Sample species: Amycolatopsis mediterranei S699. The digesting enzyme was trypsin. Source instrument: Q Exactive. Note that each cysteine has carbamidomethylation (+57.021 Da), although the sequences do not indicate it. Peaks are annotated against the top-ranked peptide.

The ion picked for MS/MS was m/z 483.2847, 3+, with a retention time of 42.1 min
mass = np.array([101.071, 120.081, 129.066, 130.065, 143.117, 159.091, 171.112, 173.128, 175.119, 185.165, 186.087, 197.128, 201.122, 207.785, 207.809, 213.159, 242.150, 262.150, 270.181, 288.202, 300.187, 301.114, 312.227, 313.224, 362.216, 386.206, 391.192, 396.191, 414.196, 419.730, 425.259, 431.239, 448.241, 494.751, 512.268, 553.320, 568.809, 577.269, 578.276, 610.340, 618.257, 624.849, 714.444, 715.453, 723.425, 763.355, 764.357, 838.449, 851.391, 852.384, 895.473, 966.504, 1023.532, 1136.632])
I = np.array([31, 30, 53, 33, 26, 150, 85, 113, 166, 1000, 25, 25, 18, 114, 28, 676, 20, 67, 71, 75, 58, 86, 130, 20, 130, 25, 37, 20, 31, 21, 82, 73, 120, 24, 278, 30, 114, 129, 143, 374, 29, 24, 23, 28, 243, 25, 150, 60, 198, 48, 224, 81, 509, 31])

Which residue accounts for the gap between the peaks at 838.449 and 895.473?
For a gap of 57.024, the match is glycine (G), with residue mass 57.021.

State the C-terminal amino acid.
R, that is, arginine.

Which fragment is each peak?
175.119 (y1+), 288.202 (y2+), 425.259 (y3+), 553.320 (y4+), 610.340 (y5+), 723.425 (y6+), 362.216 (y6++), 838.449 (y7+), 419.730 (y7++), 895.473 (y8+), 448.241 (y8++), 966.504 (y9+), 1023.532 (y10+), 512.268 (y10++), 568.809 (y11++), 213.159 (b2+), 312.227 (b3+), 185.165 (a2+), 129.066 (int(GA)), 143.117 (int(IG-CO)), 171.112 (int(IG)), 186.087 (int(GQ)), 242.150 (int(IGA)), 270.181 (int(VIG)), 301.114 (int(GAGD)), 414.196 (int(DLGQ)), 101.071 (immonium Q)

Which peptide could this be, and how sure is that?
VLVIGAGDLGQHLR
Confidence: very strong
Other contenders: none

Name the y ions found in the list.
y1, y2, y3, y4, y5, y6, y7, y8, y9, y10 and y11.